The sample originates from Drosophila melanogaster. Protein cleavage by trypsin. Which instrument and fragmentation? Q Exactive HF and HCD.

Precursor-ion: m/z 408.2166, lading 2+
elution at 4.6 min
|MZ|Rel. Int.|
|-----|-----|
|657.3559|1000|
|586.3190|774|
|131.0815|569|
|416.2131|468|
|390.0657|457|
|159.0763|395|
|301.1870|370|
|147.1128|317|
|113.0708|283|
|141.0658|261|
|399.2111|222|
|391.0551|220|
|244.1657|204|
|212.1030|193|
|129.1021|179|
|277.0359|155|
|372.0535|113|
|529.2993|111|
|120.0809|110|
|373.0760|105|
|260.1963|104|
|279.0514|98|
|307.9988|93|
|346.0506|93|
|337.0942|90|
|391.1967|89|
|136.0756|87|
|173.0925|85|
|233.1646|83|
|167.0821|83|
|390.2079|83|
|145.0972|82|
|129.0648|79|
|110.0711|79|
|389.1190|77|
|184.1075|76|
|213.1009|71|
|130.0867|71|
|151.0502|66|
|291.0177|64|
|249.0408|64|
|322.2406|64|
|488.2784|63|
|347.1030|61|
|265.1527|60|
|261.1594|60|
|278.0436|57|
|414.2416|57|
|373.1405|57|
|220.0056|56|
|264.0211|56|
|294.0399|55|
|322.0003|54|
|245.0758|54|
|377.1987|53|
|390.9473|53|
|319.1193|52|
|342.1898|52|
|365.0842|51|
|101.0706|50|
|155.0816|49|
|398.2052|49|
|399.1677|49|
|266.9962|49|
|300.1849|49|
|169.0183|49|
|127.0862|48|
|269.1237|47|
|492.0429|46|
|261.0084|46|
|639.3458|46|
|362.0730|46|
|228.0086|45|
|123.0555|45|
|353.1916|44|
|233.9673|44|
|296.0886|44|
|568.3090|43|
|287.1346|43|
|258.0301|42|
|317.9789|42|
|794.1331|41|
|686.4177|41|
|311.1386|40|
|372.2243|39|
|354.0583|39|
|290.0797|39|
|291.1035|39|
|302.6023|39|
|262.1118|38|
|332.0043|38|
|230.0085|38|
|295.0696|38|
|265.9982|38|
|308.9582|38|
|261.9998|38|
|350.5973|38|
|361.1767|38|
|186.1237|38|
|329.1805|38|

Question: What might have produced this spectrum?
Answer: GTAGLN[Deamidated]GPK
Conf.: 99%

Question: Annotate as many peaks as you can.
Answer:
m/z 657.36: y7
m/z 586.32: y6
m/z 131.08: a2
m/z 416.21: y4
m/z 159.08: b2
m/z 301.19: y3
m/z 147.11: y1
m/z 141.07: b2-H2O
m/z 399.21: p-H2O²⁺
m/z 244.17: y2
m/z 212.10: b3-H2O
m/z 129.10: y1-H2O
m/z 529.30: y5
m/z 173.09: TA internal
m/z 145.10: TA-CO internal
m/z 129.06: AG internal
m/z 130.09: y1-NH3
m/z 265.15: y5²⁺
m/z 101.07: AG-CO internal
m/z 155.08: GP internal
m/z 398.21: y4-H2O
m/z 127.09: GP-CO internal
m/z 269.12: b4-H2O
m/z 287.13: b4
m/z 329.18: y7²⁺